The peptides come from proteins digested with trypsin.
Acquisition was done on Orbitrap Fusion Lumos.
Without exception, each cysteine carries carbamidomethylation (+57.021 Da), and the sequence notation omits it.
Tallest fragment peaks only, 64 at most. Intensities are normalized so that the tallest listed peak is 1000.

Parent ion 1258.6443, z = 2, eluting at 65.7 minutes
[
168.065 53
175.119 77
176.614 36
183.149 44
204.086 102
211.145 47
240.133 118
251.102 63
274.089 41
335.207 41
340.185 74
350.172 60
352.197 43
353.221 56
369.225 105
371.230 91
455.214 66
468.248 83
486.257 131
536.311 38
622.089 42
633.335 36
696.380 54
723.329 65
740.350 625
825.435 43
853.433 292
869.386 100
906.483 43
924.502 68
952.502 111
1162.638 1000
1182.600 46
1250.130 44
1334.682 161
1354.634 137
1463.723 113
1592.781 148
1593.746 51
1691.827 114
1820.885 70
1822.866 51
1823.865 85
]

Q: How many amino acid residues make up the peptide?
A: The peptide has 22 residues.

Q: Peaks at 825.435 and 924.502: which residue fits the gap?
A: Observed 99.067, residue mass 99.068, matched to valine (V).

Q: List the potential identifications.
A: EKIDPLEVEEGDPIVLPCNPPR [very high, 99%]

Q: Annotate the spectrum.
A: y1+ (175.119), y3+ (369.225), y6+ (740.350), y7+ (853.433), y8+ (952.502), y10+ (1162.638), y12+ (1334.682), y13+ (1463.723), y14+ (1592.781), y15+ (1691.827), y16+ (1820.885), b3+ (371.230), b4+ (486.257), b7+ (825.435), b8+ (924.502), b12+ (1354.634), y3-NH3+ (352.197), y6-NH3+ (723.329), b2-H2O+ (240.133), b3-H2O+ (353.221), b4-H2O+ (468.248), b8-H2O+ (906.483), p-NH3++ (1250.130), int(PL-CO) (183.149), int(PL) (211.145), int(PLE) (340.185), int(DPLE) (455.214)

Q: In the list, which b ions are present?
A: b3, b4, b7, b8 and b12.